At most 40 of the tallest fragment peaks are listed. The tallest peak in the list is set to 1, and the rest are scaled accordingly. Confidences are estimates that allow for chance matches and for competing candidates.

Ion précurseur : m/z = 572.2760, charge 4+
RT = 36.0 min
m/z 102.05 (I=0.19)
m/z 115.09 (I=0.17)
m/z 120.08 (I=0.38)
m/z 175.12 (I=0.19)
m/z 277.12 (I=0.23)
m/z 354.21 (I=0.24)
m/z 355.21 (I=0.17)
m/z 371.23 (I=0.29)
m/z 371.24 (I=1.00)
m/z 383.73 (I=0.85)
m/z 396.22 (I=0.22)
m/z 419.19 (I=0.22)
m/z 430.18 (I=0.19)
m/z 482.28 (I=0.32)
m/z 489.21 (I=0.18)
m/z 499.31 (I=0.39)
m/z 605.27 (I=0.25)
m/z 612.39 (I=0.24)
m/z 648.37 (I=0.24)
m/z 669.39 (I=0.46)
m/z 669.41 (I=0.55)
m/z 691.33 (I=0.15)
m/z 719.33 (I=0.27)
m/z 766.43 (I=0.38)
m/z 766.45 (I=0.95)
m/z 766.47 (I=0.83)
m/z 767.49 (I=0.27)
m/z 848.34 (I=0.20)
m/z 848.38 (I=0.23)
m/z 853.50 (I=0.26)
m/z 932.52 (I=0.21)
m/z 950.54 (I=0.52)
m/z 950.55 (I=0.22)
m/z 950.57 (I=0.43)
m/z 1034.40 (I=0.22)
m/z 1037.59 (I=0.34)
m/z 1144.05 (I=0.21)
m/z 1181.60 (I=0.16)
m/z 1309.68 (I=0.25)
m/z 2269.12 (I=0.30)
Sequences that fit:
1. AAFEWNEEGAGSSPSPGLQPVR	secure
Error: +1.6 ppm; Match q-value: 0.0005; Source protein: Pigment epithelium-derived factor (Serpinf1, P97298); Location: 359-380; Protein's organism: Mus musculus; Precursor neutral mass: 2285.075 Da; Stretches of unproven order: A1-E4, A10-S12, P20-V21
Fragment assignments:
115.09 a2
120.08 imm. F
175.12 y1
277.12 FE internal
354.21 y3-NH3
371.24 y3
383.73 y7²⁺
419.19 b4
482.28 y4-NH3
499.31 y4
605.27 b5
612.39 y5
669.41 y6
719.33 b6
766.45 y7
848.38 b7
853.50 y8
932.52 y9-H2O
950.54 y9
1034.40 b9
1037.59 y10
1309.68 y14

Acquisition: The sample was sourced from Mus musculus. The study identifies urinary proteins that rise when proximal tubular endocytic uptake via megalin is lost. Urine from conditional megalin knockout mice was compared with control mice, and urine from cilastatin-treated C57BL/6J mice with vehicle-treated mice, with four mice per group and two injections per sample. Experimental condition: material: urine. Proteins were subjected to digestion with trypsin. Note that the instrument was TripleTOF 5600.